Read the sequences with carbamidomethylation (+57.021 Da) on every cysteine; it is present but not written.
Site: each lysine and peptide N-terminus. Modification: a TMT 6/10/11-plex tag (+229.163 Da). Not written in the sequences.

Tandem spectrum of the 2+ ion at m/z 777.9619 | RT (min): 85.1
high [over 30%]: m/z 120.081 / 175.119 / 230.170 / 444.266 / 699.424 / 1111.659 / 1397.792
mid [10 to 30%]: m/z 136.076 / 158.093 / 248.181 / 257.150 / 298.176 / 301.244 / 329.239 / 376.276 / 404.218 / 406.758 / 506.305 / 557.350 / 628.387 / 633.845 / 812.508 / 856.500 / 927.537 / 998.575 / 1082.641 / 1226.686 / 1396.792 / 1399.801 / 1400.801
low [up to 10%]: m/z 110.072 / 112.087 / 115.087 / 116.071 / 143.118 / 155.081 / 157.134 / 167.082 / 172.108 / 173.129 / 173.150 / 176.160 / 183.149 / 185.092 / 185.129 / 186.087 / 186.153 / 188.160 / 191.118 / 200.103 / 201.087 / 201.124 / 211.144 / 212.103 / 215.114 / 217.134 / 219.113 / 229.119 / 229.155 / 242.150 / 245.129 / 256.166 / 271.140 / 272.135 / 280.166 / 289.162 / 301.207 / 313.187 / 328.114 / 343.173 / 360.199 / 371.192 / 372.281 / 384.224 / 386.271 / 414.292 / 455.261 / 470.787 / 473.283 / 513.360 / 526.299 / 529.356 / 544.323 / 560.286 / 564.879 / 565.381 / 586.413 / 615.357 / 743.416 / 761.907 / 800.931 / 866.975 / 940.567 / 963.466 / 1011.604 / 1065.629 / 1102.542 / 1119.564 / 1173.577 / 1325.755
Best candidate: VDLAAIQAAIAGGR, 0.99
Modified residues: only the fixed ones | Elemental formula: C65[13C]4H120N19[15N]O20 | Error: +0.0 ppm | Matched intensity: 56% | Bonds covered: 12 of 13 | Source protein: Phosphoglucomutase (Synpcc7942_1268, Q31NS1) | Position in protein: 178-191 | Measured neutral mass: 1553.909 Da | Residues whose order the peaks leave open: none
What each peak is: imm(R-NH3) = 112.087; int LA-CO = 157.134; y1-NH3 = 158.093; int QA-CO = 172.108; y1 = 175.119; int LA = 185.129; int AGG = 186.087; int QA = 200.103; int DL-CO = 201.124; y2-NH3 = 215.114; int DL = 229.119; intact tag = 230.170; int IQ = 242.150; int LAA = 256.166; int QAA = 271.140; y3-NH3 = 272.135; y3 = 289.162; a1 = 301.244; int AIQ = 313.187; b1 = 329.239; y4-NH3 = 343.173; y4 = 360.199; int DLAA = 371.192; int AAIQ = 384.224; b2 = 444.266; y5 = 473.283; a3 = 529.356; y6 = 544.323; b3 = 557.350; y7 = 615.357; b4 = 628.387; b5 = 699.424; y8 = 743.416; b6 = 812.508; y9 = 856.500; y10 = 927.537; b7 = 940.567; y11 = 998.575; b8 = 1011.604; b9 = 1082.641; y12 = 1111.659; y13 = 1226.686

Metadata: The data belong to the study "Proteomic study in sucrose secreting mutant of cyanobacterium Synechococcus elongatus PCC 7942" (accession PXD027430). Species sampled: Synechococcus elongatus PCC 7942 = FACHB-805. Proteomic analysis of a Synechococcus elongatus PCC 7942 strain engineered for inducible sucrose secretion, to see how sucrose export changes the proteome. Samples were TMT-labelled and pooled, so the single run holds several conditions mixed together. Sample details: strain: PCC 7942. Digestion protease: trypsin. The data come from Q Exactive HF.